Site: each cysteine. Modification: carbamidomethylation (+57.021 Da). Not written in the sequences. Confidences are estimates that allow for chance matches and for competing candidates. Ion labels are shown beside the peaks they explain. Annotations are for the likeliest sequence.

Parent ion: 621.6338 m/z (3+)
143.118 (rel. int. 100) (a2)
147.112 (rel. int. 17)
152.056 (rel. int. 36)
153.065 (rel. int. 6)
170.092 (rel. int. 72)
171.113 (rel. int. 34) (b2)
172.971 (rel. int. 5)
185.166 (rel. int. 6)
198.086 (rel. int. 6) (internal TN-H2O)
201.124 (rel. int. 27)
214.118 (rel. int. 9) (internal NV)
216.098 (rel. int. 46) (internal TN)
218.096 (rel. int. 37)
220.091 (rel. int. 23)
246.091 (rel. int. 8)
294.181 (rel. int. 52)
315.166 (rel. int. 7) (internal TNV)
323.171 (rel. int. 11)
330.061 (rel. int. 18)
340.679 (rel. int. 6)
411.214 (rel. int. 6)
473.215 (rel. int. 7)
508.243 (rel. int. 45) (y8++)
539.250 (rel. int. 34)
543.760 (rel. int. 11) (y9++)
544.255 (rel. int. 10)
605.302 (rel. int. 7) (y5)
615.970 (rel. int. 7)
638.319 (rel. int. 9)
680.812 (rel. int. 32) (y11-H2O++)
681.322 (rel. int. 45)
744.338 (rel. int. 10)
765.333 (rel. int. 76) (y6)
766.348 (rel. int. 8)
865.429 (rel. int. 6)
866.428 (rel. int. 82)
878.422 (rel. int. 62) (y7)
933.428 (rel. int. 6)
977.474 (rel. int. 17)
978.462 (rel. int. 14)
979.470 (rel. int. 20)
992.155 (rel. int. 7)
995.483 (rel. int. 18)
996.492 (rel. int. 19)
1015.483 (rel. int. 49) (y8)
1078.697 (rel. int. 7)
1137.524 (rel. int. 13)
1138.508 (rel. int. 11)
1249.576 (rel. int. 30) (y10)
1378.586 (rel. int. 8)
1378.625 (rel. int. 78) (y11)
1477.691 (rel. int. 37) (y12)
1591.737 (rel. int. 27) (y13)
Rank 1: GLTNVEYAHICELMGR - confident
Mods: only the fixed ones | Elemental formula: C79H127N23O25S2 | Calculated monoisotopic mass: 1861.8815 Da | Error: -1.0 ppm | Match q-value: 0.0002 | Protein match: Acyl-CoA dehydrogenase family member 11 (acds-10, O01590) | Neutral mass: 1861.880 Da

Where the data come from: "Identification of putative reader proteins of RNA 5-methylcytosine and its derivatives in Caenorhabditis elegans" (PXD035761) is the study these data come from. Species sampled: Caenorhabditis elegans. The sample: material: whole worm lysate, RNA bait pulldown; time: gravid adult; medium: NGM plates with E. coli HB101. Digestion was done with trypsin. Run on Q Exactive. Where isotope peaks gave a fragment's charge, it was converted to its singly charged m/z.